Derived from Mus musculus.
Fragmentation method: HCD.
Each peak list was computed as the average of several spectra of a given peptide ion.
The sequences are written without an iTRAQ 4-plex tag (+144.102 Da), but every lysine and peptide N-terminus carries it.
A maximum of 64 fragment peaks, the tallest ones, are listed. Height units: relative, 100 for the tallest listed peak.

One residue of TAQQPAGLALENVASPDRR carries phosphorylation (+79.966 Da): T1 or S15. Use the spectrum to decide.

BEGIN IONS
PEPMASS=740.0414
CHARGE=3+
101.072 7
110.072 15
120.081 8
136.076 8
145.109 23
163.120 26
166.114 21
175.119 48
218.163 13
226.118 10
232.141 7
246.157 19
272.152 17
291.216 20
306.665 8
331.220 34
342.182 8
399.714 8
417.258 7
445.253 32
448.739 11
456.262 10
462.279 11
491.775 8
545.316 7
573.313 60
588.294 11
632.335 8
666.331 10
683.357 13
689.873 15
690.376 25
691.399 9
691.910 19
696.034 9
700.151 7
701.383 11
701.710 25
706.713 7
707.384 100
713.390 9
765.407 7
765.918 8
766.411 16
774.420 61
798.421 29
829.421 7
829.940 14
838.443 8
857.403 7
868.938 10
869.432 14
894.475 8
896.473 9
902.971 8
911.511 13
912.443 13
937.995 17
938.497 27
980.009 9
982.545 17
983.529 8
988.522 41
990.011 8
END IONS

A fit to b3 at 445.253, b4 at 573.313 and b7 at 798.421 is obtained with S15 and not with T1. The site is S15, that is, TAQQPAGLALENVAS[Phospho]PDRR.

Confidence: 99%
Peak annotations: 175.119 y1, 331.220 y2, 166.114 y2^2, 272.152 y4^2, 246.157 b1, 445.253 b3, 573.313 b4, 798.421 b7, 911.511 b8, 982.545 b9, 306.665 y5-98^2, 683.357 y6-98, 342.182 y6-98^2, 896.473 y8-98, 448.739 y8-98^2, 690.376 y13-98^2, 774.420 y15-98^2, 838.443 y16-98^2, 937.995 y18-98^2, 894.475 b8-17, 218.163 a1, 417.258 a3, 545.316 a4, 707.384 prec-98^3, 226.118 int(QP), 101.072 Imm-Q, 145.109 intact tag, 938.497 y18-98^2 isotope